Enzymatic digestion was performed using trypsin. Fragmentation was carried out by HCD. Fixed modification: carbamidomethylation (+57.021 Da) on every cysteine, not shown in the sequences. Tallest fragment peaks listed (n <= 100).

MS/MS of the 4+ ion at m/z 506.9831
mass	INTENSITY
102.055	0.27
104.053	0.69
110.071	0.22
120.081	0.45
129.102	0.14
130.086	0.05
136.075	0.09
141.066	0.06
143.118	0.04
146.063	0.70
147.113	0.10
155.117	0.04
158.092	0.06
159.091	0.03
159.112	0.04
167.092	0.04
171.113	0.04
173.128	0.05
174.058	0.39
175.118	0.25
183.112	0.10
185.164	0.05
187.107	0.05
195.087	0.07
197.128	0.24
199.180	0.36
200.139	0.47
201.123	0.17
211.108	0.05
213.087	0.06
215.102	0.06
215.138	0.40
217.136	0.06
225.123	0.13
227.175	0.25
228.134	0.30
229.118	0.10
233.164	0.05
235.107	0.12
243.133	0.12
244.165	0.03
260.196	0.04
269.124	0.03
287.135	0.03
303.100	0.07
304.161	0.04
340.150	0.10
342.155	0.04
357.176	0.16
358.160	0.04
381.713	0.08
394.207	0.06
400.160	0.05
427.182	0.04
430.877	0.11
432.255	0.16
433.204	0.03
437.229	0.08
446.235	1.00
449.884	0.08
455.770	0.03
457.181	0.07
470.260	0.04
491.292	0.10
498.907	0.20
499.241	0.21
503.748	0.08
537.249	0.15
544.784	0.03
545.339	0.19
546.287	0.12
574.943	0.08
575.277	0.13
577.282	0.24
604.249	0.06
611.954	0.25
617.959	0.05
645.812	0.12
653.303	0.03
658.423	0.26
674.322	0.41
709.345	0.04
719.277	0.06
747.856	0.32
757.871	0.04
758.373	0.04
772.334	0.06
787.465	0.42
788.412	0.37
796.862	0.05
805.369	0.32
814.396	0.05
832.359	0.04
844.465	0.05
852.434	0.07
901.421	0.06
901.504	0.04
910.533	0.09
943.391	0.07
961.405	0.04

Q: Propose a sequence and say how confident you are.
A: [Acetyl]-MELDFGHFDERDKTSR (confidence 99%)

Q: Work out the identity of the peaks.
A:
y1	175.118
y4	491.292
y6++	381.713
y7++	446.235
y8++	503.748
y9++	577.282
y10++	645.812
y10+++	430.877
y11++	674.322
y11+++	449.884
y12++	747.856
y12+++	498.907
y13++	805.369
y13+++	537.249
y14+++	574.943
y15+++	617.959
b1	174.058
b2	303.100
y1-NH3	158.092
y7-H2O++	437.229
y13-NH3++	796.862
a1	146.063
int GH-CO	167.092
int GH	195.087
int LD-CO	201.123
int EL-CO	215.138
int EL-H2O	225.123
int LD	229.118
int EL	243.133
int ELD-H2O	340.150
int FGH	342.155
int ELD	358.160
int HFD	400.160
int DFGH	457.181
imm. E	102.055
imm. M	104.053
imm. H	110.071
imm. F	120.081
y12+++ isotope	499.241
y14+++ isotope	575.277